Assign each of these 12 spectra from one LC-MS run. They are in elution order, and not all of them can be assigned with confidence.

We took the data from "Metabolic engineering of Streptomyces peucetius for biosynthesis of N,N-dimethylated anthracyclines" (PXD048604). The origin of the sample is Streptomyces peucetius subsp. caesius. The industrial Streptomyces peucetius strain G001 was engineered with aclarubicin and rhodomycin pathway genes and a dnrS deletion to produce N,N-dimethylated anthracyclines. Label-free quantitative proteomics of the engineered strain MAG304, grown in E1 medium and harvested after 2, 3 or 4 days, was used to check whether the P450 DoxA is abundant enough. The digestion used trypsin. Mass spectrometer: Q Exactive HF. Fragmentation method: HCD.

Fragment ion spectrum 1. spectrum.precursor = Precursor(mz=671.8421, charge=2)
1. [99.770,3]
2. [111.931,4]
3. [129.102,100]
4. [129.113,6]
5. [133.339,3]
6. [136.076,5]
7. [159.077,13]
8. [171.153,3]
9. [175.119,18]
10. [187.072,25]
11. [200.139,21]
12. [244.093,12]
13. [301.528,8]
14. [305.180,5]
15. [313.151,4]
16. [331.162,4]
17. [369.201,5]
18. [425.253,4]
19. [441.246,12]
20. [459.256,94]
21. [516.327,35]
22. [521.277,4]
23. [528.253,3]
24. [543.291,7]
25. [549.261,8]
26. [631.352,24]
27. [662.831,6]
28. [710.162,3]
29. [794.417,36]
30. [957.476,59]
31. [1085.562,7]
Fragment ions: 175.119 y1, 516.327 y4, 631.352 y5, 794.417 y6, 957.476 y7, 1085.562 y8, 543.291 y8^2+, 187.072 b2, 549.261 b5, 159.077 a2, 662.831 p-18^2+, 200.139 int AK, 129.113 R immonium, 136.076 Y immonium
Suggested sequence: DAAKYYN[+0.9840]NVKR
Reliability: 95%
Modifications: deamidation on N7; Calculated monoisotopic mass: 1341.6677 Da; Intensity explained: 50%; Backbone bonds with an ion: 7 of 10; Organism: Streptomyces peucetius

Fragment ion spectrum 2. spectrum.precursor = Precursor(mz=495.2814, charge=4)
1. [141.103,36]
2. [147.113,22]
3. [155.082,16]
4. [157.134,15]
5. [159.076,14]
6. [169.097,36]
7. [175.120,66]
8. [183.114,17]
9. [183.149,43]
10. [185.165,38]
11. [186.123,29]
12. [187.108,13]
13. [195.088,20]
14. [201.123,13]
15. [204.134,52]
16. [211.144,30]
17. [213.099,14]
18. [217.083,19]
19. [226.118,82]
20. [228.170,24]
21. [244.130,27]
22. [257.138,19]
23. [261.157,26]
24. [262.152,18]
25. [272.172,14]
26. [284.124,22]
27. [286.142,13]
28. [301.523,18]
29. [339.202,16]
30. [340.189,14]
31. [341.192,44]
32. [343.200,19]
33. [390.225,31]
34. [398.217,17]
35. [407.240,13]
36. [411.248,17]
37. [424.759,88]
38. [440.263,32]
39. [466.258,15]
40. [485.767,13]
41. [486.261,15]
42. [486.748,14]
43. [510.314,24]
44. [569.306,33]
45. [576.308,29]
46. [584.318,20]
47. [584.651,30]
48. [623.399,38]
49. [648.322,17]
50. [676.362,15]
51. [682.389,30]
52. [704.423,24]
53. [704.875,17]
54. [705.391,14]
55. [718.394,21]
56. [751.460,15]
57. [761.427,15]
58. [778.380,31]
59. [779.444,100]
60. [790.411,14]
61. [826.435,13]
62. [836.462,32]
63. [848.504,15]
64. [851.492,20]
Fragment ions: 147.113 y1, 204.134 y2, 341.192 y3, 440.263 y4, 569.306 y5, 682.389 y6, 779.444 y7, 390.225 y7^2+, 704.875 y12^2+, 826.435 y14^2+, 584.318 y15^3+, 228.170 b2, 186.123 y2-18, 187.108 y2-17, 761.427 y7-18, 211.144 b2-17, 340.189 int PLE, 343.200 int KVD, 584.651 y15^3+ isotope
Suggested sequence: VKVDKSELDK[+57.0215]PLEVHGK
Reliability: 30%
Competing matches: VKVDK[+57.0215]SELDKPLEVHGK (confidence 25%); VKVDKSE[+57.0215]LDKPLEVHGK (confidence 5%); VKVDKSELD[+57.0215]KPLEVHGK (confidence 5%)

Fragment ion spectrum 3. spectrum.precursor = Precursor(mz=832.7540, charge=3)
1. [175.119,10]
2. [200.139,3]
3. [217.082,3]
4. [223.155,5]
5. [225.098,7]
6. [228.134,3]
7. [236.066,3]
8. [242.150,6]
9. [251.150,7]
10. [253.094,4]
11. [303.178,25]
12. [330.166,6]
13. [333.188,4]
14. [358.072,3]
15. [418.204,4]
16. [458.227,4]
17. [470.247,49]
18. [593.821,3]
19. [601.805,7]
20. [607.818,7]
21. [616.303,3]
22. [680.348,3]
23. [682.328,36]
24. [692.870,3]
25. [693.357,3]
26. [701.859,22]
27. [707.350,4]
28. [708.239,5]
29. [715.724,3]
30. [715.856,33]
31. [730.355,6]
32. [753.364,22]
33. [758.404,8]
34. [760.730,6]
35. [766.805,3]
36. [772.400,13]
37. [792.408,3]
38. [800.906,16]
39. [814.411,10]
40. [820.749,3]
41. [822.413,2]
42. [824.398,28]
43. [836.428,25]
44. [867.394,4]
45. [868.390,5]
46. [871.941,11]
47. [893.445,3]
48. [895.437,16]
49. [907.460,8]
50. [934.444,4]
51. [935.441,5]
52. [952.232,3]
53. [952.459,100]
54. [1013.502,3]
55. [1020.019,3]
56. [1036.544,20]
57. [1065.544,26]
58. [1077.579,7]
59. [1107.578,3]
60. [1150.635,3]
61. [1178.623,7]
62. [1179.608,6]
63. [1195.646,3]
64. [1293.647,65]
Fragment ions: 175.119 y1, 333.188 y3, 470.247 y4, 682.328 y6, 753.364 y7, 824.398 y8, 895.437 y9, 952.459 y10, 1065.544 y11, 601.805 y12^2+, 730.355 y15^2+, 217.082 b2, 330.166 b3, 458.227 b4, 1036.544 b9, 1107.578 b10, 1178.623 b11, 1293.647 b12, 715.856 b13^2+, 772.400 b14^2+, 800.906 b15^2+, 836.428 b16^2+, 871.941 b17^2+, 907.460 b18^2+, 1013.502 b20^2+, 934.444 y10-18, 935.441 y10-17, 223.155 int HL-28, 225.098 int DH-28, 242.150 int LQ, 251.150 int HL, 253.094 int DH
Suggested sequence: TDLQPRPIDAADHLGAAAPDHTGR selected as M+1
Reliability: 99%
Modifications: none; Calculated monoisotopic mass: 2494.2313 Da; Intensity explained: 77%; Backbone bonds with an ion: 16 of 23

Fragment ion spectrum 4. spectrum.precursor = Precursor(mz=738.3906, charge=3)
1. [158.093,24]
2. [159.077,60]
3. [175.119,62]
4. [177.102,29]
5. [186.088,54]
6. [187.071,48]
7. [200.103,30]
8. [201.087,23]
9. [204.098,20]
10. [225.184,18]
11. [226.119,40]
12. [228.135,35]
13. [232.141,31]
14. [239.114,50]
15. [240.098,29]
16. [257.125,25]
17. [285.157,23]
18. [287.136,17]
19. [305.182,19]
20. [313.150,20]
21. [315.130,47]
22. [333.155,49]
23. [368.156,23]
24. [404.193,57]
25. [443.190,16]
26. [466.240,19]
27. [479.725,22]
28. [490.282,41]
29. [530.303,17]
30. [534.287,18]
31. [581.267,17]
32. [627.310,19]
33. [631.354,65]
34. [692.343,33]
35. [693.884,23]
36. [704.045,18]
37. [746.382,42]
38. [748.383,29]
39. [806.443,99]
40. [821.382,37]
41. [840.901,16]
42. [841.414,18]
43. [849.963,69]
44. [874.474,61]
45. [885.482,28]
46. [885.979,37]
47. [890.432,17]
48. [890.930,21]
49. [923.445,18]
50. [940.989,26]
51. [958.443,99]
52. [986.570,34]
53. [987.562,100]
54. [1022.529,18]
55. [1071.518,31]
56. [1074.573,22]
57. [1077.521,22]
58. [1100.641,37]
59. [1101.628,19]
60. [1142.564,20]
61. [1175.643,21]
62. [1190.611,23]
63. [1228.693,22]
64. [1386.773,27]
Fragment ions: 175.119 y1, 232.141 y2, 530.303 y5, 631.354 y6, 746.382 y7, 874.474 y8, 987.562 y9, 1100.641 y10, 1228.693 y11, 1386.773 y13, 693.884 y13^2+, 806.443 y15^2+, 849.963 y16^2+, 885.482 y17^2+, 187.071 b2, 315.130 b3, 443.190 b4, 158.093 y1-17, 940.989 y18-17^2+, 159.077 a2, 287.136 a3, 186.088 int GQ, 200.103 int AQ, 226.119 int PQ, 257.125 int QQ, 313.150 int SPQ, 885.979 y17^2+ isotope
Suggested sequence: DAQQASPQSAQLIKDTGQLGR selected as M+1
Reliability: 90%
Modifications: none; Calculated monoisotopic mass: 2211.1244 Da; Intensity explained: 52%; Backbone bonds with an ion: 15 of 20

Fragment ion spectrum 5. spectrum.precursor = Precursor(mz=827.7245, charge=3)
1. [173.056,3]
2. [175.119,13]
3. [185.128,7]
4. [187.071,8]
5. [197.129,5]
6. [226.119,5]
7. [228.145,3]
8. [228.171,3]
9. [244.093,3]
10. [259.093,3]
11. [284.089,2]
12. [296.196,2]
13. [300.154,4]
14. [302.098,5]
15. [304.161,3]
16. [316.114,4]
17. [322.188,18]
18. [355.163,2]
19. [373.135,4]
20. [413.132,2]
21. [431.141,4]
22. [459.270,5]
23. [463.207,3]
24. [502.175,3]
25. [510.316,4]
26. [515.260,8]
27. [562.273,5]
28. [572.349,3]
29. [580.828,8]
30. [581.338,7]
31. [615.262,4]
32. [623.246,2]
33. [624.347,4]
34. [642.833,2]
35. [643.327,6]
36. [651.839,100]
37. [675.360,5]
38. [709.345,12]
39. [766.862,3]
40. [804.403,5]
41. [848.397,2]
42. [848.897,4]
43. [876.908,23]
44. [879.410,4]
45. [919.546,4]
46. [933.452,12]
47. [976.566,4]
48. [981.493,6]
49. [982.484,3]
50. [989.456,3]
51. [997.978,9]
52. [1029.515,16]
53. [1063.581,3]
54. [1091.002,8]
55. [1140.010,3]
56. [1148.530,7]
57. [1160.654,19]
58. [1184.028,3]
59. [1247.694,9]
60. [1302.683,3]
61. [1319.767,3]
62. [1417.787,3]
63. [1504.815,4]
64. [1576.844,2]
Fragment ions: 175.119 y1, 322.188 y2, 226.119 y3^2+, 879.410 y7, 1302.683 y11, 651.839 y11^2+, 709.345 y12^2+, 766.862 y13^2+, 848.397 y14^2+, 876.908 y15^2+, 933.452 y16^2+, 997.978 y17^2+, 1091.002 y19^2+, 1148.530 y20^2+, 1184.028 y21^2+, 185.128 b2, 300.154 b3, 615.262 b6, 642.833 y11-18^2+, 643.327 y11-17^2+, 989.456 y17-17^2+, 1140.010 y20-17^2+, 173.056 int DG, 187.071 int AD, 244.093 int ADG, 259.093 int EE, 284.089 int DGE-18, 302.098 int DGE, 316.114 int GEE, 373.135 int ADGE, 431.141 int DGEE, 848.897 y14^2+ isotope
Suggested sequence: IADGEELGYDDPAVRGHSFEFR selected as M+1
Reliability: 99%
Modifications: none; Calculated monoisotopic mass: 2479.1404 Da; Intensity explained: 65%; Backbone bonds with an ion: 14 of 21; Organism: Streptomyces peucetius

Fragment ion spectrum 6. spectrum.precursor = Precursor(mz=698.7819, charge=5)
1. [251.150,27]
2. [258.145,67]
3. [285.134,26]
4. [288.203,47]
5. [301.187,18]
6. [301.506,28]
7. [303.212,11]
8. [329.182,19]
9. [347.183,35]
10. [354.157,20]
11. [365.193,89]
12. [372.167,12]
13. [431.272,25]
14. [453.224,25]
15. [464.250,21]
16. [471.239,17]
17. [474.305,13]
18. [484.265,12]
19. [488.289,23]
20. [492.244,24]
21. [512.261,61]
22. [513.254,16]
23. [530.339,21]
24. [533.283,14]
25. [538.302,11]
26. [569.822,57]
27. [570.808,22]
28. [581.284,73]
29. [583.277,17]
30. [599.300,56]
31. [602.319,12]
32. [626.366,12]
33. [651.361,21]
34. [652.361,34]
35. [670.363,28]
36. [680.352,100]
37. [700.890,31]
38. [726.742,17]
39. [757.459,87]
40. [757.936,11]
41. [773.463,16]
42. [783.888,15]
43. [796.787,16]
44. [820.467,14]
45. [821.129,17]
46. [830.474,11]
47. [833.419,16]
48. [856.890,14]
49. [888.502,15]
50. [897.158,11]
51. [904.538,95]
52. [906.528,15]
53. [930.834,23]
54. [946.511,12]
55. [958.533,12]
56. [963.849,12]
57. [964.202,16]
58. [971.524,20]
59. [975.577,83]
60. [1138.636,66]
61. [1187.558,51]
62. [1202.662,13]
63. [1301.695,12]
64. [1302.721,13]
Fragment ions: 474.305 y4, 773.463 y7, 888.502 y8, 1202.662 y10, 1301.695 y11, 651.361 y11^2+, 700.890 y12^2+, 971.524 y17^2+, 726.742 y19^3+, 796.787 y21^3+, 820.467 y22^3+, 897.158 y24^3+, 930.834 y25^3+, 963.849 y26^3+, 583.277 b7-18
Suggested sequence: GSQTGGIVTTEAPIHVSNVQLVVEK[+57.0215]DGNKVVTR
Reliability: 30%
Competing matches: GSQTGGIVTTEAPIHVSNVQLVVE[+57.0215]KDGNKVVTR (confidence 5%)

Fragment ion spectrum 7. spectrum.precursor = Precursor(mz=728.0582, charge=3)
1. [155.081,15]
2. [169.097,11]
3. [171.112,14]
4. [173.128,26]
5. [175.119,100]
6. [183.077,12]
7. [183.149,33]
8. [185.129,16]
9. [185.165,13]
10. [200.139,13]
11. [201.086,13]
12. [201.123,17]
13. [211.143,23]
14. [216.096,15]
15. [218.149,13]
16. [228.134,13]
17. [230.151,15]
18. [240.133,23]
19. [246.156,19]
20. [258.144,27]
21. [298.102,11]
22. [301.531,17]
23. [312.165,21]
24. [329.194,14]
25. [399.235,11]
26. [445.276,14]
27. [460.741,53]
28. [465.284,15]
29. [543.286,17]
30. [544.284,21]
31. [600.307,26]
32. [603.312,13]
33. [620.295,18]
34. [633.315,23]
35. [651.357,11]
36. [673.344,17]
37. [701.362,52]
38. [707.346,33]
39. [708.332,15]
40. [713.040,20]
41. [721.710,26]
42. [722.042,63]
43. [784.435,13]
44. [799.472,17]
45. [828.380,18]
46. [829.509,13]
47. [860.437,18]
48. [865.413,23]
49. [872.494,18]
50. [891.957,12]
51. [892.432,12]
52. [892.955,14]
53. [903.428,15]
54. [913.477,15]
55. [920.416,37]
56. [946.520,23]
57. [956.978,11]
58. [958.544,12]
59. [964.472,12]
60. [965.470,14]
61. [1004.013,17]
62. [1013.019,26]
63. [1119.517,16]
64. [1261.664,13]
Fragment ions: 175.119 y1, 329.194 y3, 544.284 y6, 707.346 y7, 460.741 y9^2+, 891.957 y17^2+, 1013.019 y19^2+, 399.235 b3, 799.472 b7, 946.520 b8, 1261.664 b11, 1004.013 b19^2+, 312.165 y3-17, 903.428 y9-17, 1119.517 y11-17, 721.710 p-18^3+, 722.042 p-17^3+, 216.096 int GGT
Suggested sequence: RLEILSSFVSEGRYGGTPGR selected as M+1
Reliability: 90%
Modifications: none; Calculated monoisotopic mass: 2180.1338 Da; Intensity explained: 38%; Backbone bonds with an ion: 9 of 19

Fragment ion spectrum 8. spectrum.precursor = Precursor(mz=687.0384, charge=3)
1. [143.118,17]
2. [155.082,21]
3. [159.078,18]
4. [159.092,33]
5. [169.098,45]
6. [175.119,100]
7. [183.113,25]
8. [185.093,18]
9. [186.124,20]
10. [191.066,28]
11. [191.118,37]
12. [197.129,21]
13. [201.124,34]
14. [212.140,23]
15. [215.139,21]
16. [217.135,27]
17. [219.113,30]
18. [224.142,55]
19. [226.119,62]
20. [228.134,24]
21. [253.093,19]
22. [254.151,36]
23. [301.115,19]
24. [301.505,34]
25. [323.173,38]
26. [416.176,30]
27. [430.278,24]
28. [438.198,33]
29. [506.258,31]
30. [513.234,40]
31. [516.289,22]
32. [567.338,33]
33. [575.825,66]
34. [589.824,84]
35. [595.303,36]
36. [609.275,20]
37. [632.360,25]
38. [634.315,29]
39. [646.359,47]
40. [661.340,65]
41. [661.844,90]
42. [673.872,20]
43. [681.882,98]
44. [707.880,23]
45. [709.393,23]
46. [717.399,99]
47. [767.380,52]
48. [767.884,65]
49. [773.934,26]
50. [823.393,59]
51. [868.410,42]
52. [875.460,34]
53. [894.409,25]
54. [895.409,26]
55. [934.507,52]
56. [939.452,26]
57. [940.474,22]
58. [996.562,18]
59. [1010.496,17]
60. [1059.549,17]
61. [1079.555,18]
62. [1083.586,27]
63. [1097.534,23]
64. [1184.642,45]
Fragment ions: 191.066 y2, 416.176 y4, 513.234 y5, 767.380 y14^2+, 934.507 b8, 516.289 b9^2+, 589.824 b10^2+, 646.359 b11^2+, 681.882 b12^2+, 717.399 b13^2+, 773.934 b14^2+, 301.115 y3-18, 823.393 y15-17^2+, 143.118 a2, 323.173 int PPQ, 438.198 int PPQN[+0.9840], 767.884 y14^2+ isotope
Suggested sequence: LGLIERDHPFIAALPPQN[+0.9840]G
Reliability: 98%
Modifications: deamidation on N18; Calculated monoisotopic mass: 2058.0898 Da; Intensity explained: 35%; Backbone bonds with an ion: 10 of 18; Organism: Streptomyces peucetius

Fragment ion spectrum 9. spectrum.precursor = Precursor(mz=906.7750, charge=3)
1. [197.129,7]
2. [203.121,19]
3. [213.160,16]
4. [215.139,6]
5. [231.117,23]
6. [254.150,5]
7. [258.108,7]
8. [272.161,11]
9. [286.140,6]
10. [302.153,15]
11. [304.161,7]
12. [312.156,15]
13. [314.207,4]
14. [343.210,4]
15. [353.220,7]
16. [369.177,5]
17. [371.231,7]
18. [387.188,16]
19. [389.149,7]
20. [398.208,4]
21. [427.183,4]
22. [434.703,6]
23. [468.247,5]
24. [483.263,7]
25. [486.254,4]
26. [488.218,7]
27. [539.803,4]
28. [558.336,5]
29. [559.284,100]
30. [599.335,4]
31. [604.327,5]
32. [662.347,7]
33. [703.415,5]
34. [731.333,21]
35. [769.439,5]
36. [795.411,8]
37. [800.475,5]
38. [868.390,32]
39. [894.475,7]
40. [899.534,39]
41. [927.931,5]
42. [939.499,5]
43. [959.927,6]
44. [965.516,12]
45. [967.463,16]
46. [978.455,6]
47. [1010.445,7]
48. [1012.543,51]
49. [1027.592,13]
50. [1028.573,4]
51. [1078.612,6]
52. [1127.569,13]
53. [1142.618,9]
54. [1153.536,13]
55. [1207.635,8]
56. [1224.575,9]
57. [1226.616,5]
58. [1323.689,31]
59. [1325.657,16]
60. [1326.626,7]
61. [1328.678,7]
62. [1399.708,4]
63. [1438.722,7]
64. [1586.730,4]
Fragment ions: 304.161 y2, 559.284 y5, 731.333 y7, 868.390 y8, 434.703 y8^2+, 967.463 y9, 1153.536 y10, 1224.575 y11, 1586.730 y14, 959.927 y17^2+, 1010.445 y18^2+, 213.160 b2, 314.207 b3, 371.231 b4, 599.335 b6, 927.931 y17-64^2+, 978.455 y18-64^2+, 353.220 b4-18, 1328.678 b13-64, 254.150 int LTG-18, 272.161 int LTG, 286.140 int GLD, 387.188 int TGLD
Suggested sequence: VLTGLDVTGM[+15.9949]QNFTAWVHGDPSAER selected as M+1
Reliability: 99%
Modifications: oxidation on M10; Calculated monoisotopic mass: 2716.2915 Da; Intensity explained: 43%; Backbone bonds with an ion: 14 of 24

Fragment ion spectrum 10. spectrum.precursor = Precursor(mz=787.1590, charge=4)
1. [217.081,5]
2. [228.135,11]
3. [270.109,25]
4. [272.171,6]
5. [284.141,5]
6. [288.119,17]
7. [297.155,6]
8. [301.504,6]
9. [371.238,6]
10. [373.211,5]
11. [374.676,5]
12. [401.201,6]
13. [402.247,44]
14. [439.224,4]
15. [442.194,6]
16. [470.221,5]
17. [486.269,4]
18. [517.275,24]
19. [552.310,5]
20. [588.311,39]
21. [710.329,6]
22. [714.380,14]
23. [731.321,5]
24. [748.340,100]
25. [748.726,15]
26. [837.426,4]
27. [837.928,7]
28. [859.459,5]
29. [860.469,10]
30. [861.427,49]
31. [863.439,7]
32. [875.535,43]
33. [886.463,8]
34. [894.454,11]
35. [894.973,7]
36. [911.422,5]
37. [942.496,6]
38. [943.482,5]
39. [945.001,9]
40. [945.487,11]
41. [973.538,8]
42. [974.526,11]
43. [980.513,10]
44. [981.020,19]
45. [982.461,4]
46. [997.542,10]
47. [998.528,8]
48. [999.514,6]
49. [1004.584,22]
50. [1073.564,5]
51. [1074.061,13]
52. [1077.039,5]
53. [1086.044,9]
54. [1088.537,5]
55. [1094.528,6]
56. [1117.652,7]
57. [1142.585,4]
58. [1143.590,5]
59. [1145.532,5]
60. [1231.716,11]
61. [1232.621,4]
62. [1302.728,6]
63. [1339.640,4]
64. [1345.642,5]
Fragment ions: 402.247 y4, 517.275 y5, 588.311 y6, 748.340 y7, 374.676 y7^2+, 861.427 y8, 974.526 y9, 1088.537 y10, 886.463 y24^3+, 288.119 b3, 401.201 b4, 1086.044 b20^2+, 1142.585 b21^2+, 731.321 y7-17, 270.109 b3-18, 470.221 b5-18, 1232.621 b12-18, 1077.039 b20-18^2+, 373.211 a4, 217.081 int SE, 228.135 int VQ
Suggested sequence: ASEISLVQLHGDKLYVESSNLLC[+57.0215]ADGGLR selected as M+1
Reliability: 90%
Modifications: carbamidomethylation on C23; Calculated monoisotopic mass: 3143.5921 Da; Intensity explained: 51%; Backbone bonds with an ion: 10 of 28

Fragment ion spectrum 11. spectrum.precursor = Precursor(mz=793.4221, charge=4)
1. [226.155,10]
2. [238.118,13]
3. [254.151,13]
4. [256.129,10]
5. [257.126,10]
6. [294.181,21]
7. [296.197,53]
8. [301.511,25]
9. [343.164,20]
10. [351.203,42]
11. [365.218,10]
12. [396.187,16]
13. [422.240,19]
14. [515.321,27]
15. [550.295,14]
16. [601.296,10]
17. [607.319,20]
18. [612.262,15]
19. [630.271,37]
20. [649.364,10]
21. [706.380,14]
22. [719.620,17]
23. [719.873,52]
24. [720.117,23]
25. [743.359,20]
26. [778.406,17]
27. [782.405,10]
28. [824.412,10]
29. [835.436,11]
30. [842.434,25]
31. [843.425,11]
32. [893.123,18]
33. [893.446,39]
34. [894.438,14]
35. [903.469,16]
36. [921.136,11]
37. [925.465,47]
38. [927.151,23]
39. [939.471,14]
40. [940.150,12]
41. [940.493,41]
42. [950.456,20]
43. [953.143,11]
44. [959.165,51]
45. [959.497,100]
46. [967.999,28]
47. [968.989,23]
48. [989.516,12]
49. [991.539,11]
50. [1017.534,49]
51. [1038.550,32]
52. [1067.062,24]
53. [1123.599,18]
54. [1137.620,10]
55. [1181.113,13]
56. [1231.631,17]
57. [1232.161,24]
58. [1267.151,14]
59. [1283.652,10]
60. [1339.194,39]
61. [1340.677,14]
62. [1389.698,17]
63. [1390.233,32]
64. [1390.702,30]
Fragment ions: 294.181 y2, 365.218 y3, 550.295 y5, 649.364 y6, 778.406 y7, 893.446 y8, 782.405 y13^2+, 903.469 y15^2+, 967.999 y16^2+, 1017.534 y17^2+, 1067.062 y18^2+, 1123.599 y19^2+, 1181.113 y20^2+, 1231.631 y21^2+, 1267.151 y22^2+, 1339.194 y24^2+, 893.123 y24^3+, 1389.698 y25^2+, 959.165 y26^3+, 719.620 y26^4+, 296.197 b3, 925.465 b10, 1038.550 b11, 1137.620 b12, 1390.702 y12-17, 959.497 y16-17^2+, 238.118 int PTG-18, 256.129 int PTG, 257.126 int NAA, 719.873 y26^4+ isotope
Suggested sequence: VPVPTGSATDLVVELEREVTK[+57.0215]DEVNAAFK
Reliability: 35%
Competing matches: VPVPTGSATDLVVELEREVTKD[+57.0215]EVNAAFK (confidence 15%); VPVPTGSATDLVVELEREVTKDE[+57.0215]VNAAFK (confidence 5%); VPVPTGSATDLVVELERE[+57.0215]VTKDEVNAAFK (confidence 5%)

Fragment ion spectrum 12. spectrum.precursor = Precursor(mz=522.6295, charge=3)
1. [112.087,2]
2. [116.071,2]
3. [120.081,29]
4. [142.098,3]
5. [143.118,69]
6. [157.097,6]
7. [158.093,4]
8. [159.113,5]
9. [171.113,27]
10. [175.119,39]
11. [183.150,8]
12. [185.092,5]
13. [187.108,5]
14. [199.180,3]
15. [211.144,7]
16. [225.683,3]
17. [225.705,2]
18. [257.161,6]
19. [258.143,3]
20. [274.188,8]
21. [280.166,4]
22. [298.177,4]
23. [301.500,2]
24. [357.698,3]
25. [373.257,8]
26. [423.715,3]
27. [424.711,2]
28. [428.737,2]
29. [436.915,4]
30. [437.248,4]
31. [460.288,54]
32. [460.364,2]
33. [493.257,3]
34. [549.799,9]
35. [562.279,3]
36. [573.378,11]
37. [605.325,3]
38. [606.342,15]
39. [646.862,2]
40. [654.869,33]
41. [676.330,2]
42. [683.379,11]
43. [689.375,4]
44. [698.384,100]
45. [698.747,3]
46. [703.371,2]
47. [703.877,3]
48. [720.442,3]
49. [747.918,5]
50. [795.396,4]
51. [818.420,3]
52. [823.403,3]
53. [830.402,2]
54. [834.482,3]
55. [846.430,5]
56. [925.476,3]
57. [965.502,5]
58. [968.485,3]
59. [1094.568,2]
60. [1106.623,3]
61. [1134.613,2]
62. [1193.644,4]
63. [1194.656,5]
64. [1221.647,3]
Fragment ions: 175.119 y1, 274.188 y2, 373.257 y3, 460.288 y4, 573.378 y5, 720.442 y6, 834.482 y7, 493.257 y8^2+, 549.799 y9^2+, 606.342 y10^2+, 654.869 y11^2+, 436.915 y11^3+, 698.384 y12^2+, 747.918 y13^2+, 171.113 b2, 258.143 b3, 846.430 b8, 158.093 y1-17, 257.161 y2-17, 968.485 y8-17, 1194.656 y10-17, 689.375 y12-18^2+, 143.118 a2, 157.097 int SP-28, 159.113 int VS-28, 183.150 int PL-28, 185.092 int SP, 187.108 int VS, 211.144 int PL, 280.166 int SPL-18, 298.177 int SPL, 112.087 R-17 immonium, 120.081 F immonium, 437.248 y11^3+ isotope
Suggested sequence: AVSPLIENFLSVVR with a sodium ion in place of a proton (+21.982 Da) (unlocalised)
Reliability: 90%
Organism: Streptomyces peucetius